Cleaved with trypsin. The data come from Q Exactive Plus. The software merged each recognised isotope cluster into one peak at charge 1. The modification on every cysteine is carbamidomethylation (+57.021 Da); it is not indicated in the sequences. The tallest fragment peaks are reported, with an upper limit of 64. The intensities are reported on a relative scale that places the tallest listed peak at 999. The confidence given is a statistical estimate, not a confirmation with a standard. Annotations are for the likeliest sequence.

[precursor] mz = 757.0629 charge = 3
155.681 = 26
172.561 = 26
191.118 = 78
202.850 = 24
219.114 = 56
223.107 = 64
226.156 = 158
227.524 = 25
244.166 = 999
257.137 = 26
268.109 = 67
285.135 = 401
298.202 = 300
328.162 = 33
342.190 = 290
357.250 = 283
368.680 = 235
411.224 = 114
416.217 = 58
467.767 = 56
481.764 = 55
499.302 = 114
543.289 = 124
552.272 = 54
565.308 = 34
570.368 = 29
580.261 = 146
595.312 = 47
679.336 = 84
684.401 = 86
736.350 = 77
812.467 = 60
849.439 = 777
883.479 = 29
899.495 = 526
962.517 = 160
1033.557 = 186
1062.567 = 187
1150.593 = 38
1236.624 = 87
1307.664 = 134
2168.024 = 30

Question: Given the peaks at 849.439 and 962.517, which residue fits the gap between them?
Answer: The observed gap, 113.078, agrees with the residue mass of leucine or isoleucine (L/I), 113.084.

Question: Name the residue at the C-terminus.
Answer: Residue: lysine (K).

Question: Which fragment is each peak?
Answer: y(2)-H2O+ (226.156), y(2)+ (244.166), a(2)+ (257.137), b(2)+ (285.135), internal-NNV (328.162), y(3)+ (357.250), b(7)++ (368.680), b(8)-H2O++ (416.217), b(9)++ (481.764), a(5)+ (552.272), y(5)+ (570.368), b(5)+ (580.261), b(12)-H2O++ (595.312), b(6)+ (679.336), y(6)+ (684.401), b(7)+ (736.350), y(7)+ (812.467), b(8)+ (849.439), y(8)+ (899.495), b(9)+ (962.517), b(10)+ (1033.557), y(9)+ (1062.567), y(11)+ (1236.624), y(12)+ (1307.664)

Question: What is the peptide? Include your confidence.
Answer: {"FHTGHVGLIASSYSQNNVLPK": 0.99}